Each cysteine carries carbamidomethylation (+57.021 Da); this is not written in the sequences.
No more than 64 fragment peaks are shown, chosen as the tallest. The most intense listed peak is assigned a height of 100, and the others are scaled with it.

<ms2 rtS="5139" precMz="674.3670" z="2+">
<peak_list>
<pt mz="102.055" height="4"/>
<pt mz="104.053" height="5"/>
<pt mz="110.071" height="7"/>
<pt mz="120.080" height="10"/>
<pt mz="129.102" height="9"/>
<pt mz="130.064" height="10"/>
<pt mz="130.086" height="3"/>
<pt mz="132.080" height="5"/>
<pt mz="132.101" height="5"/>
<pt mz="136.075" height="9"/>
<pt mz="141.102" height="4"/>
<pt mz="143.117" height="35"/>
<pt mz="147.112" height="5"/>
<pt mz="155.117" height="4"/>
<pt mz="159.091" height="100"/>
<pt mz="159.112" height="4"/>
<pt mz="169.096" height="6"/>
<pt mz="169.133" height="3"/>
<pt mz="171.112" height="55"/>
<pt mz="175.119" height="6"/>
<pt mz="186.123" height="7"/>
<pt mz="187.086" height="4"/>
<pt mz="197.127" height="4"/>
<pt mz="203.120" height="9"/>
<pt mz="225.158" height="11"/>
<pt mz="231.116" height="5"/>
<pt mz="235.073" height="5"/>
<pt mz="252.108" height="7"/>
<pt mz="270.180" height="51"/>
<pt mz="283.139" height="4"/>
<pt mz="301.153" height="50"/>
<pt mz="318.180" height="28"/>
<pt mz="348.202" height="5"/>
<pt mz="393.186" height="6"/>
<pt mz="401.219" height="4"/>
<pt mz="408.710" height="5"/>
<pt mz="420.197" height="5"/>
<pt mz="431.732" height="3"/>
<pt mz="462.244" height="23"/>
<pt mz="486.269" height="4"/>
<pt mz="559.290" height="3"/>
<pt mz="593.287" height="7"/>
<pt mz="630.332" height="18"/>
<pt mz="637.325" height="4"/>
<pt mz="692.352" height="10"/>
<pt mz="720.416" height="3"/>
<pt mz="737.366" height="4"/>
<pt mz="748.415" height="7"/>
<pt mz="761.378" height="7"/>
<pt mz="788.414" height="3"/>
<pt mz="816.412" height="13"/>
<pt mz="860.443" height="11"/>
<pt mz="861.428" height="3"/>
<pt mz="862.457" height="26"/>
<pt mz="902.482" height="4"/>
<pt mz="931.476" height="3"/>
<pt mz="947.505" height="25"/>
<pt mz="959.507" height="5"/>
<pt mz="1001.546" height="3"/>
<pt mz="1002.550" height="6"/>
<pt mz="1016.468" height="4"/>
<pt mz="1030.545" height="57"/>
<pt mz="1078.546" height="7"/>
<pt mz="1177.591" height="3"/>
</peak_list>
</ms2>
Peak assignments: Imm-M (104.053) | Imm-H (110.071) | y1 (132.101) | internal PA-CO (141.102) | a2 (143.117) | Imm-W (159.091) | internal PA (169.096) | b2 (171.112) | internal VM-CO (203.120) | internal VM (231.116) | internal HN (252.108) | b3 (270.180) | internal NPA (283.139) | y2 (318.180) | internal PLH (348.202) | b4 (401.219) | internal HNPA (420.197) | b8^2+ (431.732) | internal PLHN (462.244) | y4 (486.269) | y11-NH3^2+ (630.332) | a7 (720.416) | y6 (737.366) | b7 (748.415) | b8 (862.457) | y8 (947.505) | b9 (959.507) | a10 (1002.550) | b10 (1030.545) | y9 (1078.546)
Potential peptides:
#1 AVVMPLHNPAWL - very high
Monoisotopic mass: 1346.7169 Da; Mass error: +1.9 ppm; Share of listed intensity explained: 68%; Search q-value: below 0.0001; Organism: Marchantia polymorpha; Neutral mass: 1346.719 Da

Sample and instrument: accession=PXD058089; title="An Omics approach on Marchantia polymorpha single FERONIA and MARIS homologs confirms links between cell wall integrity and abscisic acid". Organism: Marchantia polymorpha. Sample conditions: run type: fraction series; material: thallus with rhizoids; pooled conditions: Tak-1, Tak-2, Mpfer-1, Mpmri-1; extract: strong cation exchange fractionation; fraction: SCX fraction 8. enzyme=trypsin. Instrument used: Q Exactive Plus. Fragmentation used: HCD.